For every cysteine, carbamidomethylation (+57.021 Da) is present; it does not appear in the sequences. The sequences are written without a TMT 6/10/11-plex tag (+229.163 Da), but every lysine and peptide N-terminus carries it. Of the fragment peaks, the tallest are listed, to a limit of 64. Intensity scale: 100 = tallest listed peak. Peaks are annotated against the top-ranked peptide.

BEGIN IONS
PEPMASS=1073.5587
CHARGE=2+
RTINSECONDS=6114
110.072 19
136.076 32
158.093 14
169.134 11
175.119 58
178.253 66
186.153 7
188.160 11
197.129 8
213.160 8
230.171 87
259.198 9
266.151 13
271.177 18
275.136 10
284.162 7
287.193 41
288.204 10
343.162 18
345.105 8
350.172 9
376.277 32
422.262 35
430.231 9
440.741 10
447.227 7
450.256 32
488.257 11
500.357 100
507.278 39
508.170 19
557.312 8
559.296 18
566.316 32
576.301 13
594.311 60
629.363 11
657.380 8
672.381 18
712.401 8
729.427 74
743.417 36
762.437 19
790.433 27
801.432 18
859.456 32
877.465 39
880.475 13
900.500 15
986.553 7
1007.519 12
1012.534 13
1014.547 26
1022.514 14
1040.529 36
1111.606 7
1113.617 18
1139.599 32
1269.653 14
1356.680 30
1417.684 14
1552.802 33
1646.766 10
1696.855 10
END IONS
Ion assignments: 175.119 -> y_1 +R, 288.204 -> y_2 +I, 500.357 -> y_4 +LV, 729.427 -> y_6 +ND, 1007.519 -> y_8 +YD, 1269.653 -> y_10 +YV, 1356.680 -> y_11 +S, 1552.802 -> y_13 +PV, 1696.855 -> y_15 +GS, 287.193 -> b_1 +G, 450.256 -> b_2 +Y, 507.278 -> b_3 +G, 594.311 -> b_4 +S, 790.433 -> b_6 +PV, 877.465 -> b_7 +S, 1040.529 -> b_8 +Y, 1139.599 -> b_9 +V, 1417.684 -> b_11 +YD, 1646.766 -> b_13 +ND, 158.093 -> y_1-NH3, 271.177 -> y_2-NH3, 712.401 -> y_6-NH3, 576.301 -> b_4-H2O, 859.456 -> b_7-H2O, 1022.514 -> b_8-H2O, 259.198 -> a_1, 422.262 -> a_2, 566.316 -> a_4, 762.437 -> a_6, 1012.534 -> a_8, 1111.606 -> a_9, 169.134 -> PV-CO internal, 197.129 -> PV internal, 213.160 -> LV internal, 266.151 -> SPV-H2O internal, 284.162 -> SPV internal, 343.162 -> NDL internal, 345.105 -> DND internal, 350.172 -> VSY internal, 447.227 -> PVSY internal, 508.170 -> YDND internal, 136.076 -> immonium Y, 230.171 -> whole tag
Candidate: GYGSPVSYVYDNDLVIR
P(correct): 99%
Not ruled out: nothing close
Molecular formula: C95[13C]4H149N22[15N]O30; Precursor error: +3.9 ppm; Explained intensity: 75%; From protein: CRISPR-associated protein Cas5 (Dhaf_2183, B8FSK6); Protein positions: 193-209; Organism: Desulfitobacterium hafniense

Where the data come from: Species of origin: Desulfitobacterium hafniense DCB-2. Recorded for this sample: strain: DCB-2; material: cells; extract: OFF-Gel peptide fraction; fraction: 01. The protease used was trypsin. Note that the data were acquired on Orbitrap Fusion Lumos with HCD fragmentation.